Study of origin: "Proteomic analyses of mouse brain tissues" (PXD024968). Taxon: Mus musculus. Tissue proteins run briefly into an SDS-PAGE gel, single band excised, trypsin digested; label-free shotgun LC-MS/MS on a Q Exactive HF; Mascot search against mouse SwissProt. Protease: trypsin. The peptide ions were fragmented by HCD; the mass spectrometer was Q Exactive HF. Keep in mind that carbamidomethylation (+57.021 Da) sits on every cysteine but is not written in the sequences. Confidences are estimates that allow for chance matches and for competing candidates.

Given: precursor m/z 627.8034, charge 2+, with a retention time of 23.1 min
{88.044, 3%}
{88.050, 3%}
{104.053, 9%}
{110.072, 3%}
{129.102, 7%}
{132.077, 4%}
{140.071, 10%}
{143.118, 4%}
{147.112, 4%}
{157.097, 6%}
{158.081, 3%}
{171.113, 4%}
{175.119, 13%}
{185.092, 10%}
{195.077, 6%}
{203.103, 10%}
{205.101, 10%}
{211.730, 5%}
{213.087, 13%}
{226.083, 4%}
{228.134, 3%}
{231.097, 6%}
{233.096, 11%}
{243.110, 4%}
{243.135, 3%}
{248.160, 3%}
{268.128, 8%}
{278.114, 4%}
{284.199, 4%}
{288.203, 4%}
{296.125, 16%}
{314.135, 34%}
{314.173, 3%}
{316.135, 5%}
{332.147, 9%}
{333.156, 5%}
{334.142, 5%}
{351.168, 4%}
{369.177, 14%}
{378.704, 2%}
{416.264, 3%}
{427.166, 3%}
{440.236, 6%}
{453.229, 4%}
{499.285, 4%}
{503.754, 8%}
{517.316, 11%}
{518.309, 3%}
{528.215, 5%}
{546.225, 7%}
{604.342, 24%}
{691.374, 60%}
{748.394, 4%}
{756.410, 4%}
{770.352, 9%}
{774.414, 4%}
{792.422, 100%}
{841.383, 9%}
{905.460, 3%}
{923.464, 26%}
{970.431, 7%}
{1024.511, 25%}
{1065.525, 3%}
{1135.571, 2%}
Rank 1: ETTMTSSTQIR [0.99]
Chemical formula: C49H87N15O21S
Theoretical neutral mass: 1253.5922 Da
Share of listed intensity explained: 66%
From protein: Titin (Ttn, A2ASS6)
Taxon: Mus musculus
Precursor neutral mass: 1253.592 Da
Order not fixed by the main ion series: E1-T2
Ions assigned: 792.422 -> y7 | 691.374 -> y6 | 314.135 -> b3-H2O | 923.464 -> y8 | 1024.511 -> y9 | 604.342 -> y5 | 213.087 -> b2-H2O | 175.119 -> y1 | 517.316 -> y4 | 233.096 -> int(TM) | 203.103 -> a2 | 205.101 -> int(TM-CO) | 332.147 -> b3 | 104.053 -> immonium M | 503.754 -> y9-H2O^2 | 546.225 -> b5-H2O | 231.097 -> b2 | 334.142 -> int(TTM) | 316.135 -> int(TTM-H2O) | 288.203 -> y2 | 453.229 -> y8-H2O^2 | 774.414 -> y7-H2O | 416.264 -> y3 | 905.460 -> y8-H2O